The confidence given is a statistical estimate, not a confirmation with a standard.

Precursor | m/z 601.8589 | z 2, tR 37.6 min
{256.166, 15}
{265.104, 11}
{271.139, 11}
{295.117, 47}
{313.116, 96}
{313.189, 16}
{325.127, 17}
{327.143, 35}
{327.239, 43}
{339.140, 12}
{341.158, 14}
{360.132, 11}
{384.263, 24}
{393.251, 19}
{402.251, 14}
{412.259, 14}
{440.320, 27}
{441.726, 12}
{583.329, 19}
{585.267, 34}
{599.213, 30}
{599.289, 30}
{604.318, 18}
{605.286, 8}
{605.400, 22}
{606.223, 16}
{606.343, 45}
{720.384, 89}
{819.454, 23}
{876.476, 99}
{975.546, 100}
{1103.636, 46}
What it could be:
#1 VKVGVNGFGRIG | 99%
Mods: none; Formula: C54H91N17O14; Precursor error: +8.4 ppm; Bonds covered: 7 of 11; Source protein: Glyceraldehyde-3-phosphate dehydrogenase (Cadr_000015178, A0A5N4DNN6); Protein positions: 2-13; Protein's organism: Camelus dromedarius; Residues whose order the peaks leave open: G7-F8, G9-G12
Fragment assignments:
VGV internal: 256.166
GVN internal: 271.139
b3: 327.239
b4: 384.263
y4: 402.251
y6: 606.343
y7: 720.384
y8: 819.454
y9: 876.476
y10: 975.546
y11: 1103.636

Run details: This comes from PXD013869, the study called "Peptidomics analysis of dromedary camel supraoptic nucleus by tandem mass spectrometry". Sample origin: Camelus dromedarius. The sample: run type: fraction series; material: supraoptic nucleus; setting: summer; extract: aqueous 2,5-dihydroxybenzoic acid extract, C18 HPLC fraction. Enzyme: none (no digestion step). The measurements were made on impact HD.